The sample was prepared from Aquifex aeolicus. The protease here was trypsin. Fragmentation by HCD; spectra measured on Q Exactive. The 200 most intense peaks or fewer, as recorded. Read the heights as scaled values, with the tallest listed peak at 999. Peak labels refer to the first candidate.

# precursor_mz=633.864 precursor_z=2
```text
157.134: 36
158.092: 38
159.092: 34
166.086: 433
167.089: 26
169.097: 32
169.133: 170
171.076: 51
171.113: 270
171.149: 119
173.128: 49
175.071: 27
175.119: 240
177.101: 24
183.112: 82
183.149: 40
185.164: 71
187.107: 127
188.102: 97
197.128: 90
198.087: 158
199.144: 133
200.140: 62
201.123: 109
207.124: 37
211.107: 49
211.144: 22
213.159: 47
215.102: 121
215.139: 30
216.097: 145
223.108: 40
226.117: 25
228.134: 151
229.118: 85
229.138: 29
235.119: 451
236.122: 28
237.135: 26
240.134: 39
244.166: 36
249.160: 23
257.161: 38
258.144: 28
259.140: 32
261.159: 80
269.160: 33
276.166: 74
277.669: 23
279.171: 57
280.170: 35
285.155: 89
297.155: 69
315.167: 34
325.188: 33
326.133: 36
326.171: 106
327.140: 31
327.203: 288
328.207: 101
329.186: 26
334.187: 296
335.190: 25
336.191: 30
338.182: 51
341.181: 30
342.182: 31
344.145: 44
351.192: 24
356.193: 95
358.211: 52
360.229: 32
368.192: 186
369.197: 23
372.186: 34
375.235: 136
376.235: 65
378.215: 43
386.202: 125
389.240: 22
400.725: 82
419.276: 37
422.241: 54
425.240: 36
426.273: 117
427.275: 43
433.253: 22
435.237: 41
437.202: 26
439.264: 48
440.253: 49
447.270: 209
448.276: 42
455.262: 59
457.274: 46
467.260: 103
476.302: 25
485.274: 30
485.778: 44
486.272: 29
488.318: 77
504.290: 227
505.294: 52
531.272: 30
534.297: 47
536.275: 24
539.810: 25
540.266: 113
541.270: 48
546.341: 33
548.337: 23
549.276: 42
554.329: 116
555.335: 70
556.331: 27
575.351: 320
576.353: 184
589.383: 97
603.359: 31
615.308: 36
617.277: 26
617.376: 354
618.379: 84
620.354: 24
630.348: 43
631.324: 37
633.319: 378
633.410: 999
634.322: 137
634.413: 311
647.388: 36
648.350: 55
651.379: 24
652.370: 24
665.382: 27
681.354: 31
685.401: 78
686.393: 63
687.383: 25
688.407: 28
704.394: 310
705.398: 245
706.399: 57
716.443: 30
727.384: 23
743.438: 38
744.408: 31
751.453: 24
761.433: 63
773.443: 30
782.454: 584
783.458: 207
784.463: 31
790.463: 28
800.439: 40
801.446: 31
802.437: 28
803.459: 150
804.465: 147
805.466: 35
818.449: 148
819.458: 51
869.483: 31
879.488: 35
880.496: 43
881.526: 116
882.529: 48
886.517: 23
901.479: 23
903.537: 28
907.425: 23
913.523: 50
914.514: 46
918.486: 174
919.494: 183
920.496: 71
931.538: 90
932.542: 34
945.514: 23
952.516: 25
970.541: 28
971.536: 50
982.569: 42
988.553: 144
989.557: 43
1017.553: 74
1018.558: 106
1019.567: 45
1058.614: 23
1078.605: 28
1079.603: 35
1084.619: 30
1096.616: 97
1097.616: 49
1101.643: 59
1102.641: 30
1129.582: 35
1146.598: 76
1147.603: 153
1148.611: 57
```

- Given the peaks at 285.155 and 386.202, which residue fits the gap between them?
  Measured gap 101.047 versus residue mass 101.048: a match to threonine (T).

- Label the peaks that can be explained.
  y1 (166.09), y2 (279.17), y3 (336.19), y5 (548.34), y6 (685.40), y7 (782.45), y8 (881.53), y9 (982.57), y10 (1096.62), b2 (171.11), b3 (285.16), b4 (386.20), b5 (485.27), b8 (818.45), b9 (931.54), b10 (988.55), b11 (1101.64), y2-H2O (261.16), y10-H2O (1078.61), y10-H2O++ (539.81), b4-H2O (368.19), b5-H2O (467.26), b7-H2O++ (351.19), b8-H2O (800.44), b8-H2O++ (400.73), b9-H2O (913.52), b9-NH3 (914.51), b10-H2O (970.54), b10-NH3 (971.54), b10-H2O++ (485.78), b11-NH3 (1084.62), a3 (257.16), a4 (358.21), a5 (457.27), a9 (903.54), internal NTV-H2O (297.16), internal NTV (315.17), internal VPH (334.19), internal VPHV (433.25), internal TVPH (435.24), internal PHVI (447.27), internal PHVIG (504.29), internal PHVIGL (617.38), y1 13C (167.09), internal VPH 13C (335.19), b4-H2O 13C (369.20), internal PHVI 13C (448.28), internal PHVIG 13C (505.29), internal PHVIGL 13C (618.38), y7 13C (783.46), y7 13C2 (784.46), b8-H2O 13C (801.45), b8 13C (819.46), y8 13C (882.53), b9 13C (932.54), b10 13C (989.56), y10-H2O 13C (1079.60), y10 13C (1097.62), b11 13C (1102.64)

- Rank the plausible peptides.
  1. GINTVPHVIGLF 99%

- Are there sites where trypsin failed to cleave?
  No, none.

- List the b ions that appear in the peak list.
  b2, b3, b4, b5, b8, b9, b10 and b11.